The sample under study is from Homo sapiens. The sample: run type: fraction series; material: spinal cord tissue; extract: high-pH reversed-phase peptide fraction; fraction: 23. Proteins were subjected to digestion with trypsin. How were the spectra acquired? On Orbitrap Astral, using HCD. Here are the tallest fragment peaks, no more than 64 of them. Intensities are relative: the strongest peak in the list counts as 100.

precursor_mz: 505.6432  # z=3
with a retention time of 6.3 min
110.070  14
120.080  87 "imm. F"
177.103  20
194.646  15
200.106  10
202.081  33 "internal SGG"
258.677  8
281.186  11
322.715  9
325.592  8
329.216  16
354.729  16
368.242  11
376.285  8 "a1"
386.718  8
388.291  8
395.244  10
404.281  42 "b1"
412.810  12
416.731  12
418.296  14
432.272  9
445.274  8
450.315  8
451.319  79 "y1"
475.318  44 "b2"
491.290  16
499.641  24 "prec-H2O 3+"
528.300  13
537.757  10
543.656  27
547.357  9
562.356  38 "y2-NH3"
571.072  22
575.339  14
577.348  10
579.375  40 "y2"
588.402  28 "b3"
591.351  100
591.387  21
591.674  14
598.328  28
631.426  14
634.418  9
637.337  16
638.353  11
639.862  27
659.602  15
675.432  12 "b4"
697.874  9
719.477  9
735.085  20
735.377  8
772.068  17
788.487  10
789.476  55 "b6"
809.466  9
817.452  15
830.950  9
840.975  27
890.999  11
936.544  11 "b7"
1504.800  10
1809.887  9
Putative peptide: [+304.2071]-VAISGGFQK[+304.2071]
Confidence in the match: 99%
Modified residues: a TMTpro tag on the N-terminus and a TMTpro tag on K9
Calculated mass: 1513.9114 Da
Error: -2.4 ppm
Explained intensity: 39%
Bond coverage: 7 of 8
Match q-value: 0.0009